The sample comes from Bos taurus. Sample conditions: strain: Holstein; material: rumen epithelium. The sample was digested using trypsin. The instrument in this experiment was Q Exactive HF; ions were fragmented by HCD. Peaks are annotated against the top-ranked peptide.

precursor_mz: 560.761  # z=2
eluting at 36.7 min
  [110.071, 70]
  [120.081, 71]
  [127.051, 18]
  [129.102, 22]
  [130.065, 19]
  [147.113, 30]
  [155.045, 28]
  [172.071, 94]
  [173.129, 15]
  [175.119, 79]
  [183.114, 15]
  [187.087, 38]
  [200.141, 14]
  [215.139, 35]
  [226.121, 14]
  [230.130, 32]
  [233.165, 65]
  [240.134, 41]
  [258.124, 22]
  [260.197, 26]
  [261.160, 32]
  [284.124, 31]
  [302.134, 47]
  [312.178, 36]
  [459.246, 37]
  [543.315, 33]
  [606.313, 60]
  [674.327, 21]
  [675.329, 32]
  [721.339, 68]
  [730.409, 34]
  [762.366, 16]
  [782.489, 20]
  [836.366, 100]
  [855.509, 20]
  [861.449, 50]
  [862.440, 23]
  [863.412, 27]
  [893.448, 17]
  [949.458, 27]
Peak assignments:
110.071: Imm-H
120.081: Imm-F
155.045: b2-NH3+
172.071: b2+
175.119: y1+
312.178: y2+
459.246: y3+
606.313: y4+
721.339: y5+
836.366: y6+
949.458: y7+
Candidate: GNLDDFFHR - 0.99
Modifications: none
Elemental formula: C50H69N15O15
Explained intensity: 45%
Cleavages seen: 7 of 8
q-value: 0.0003
Observed mass: 1119.507 Da
Stretches of unproven order: G1-N2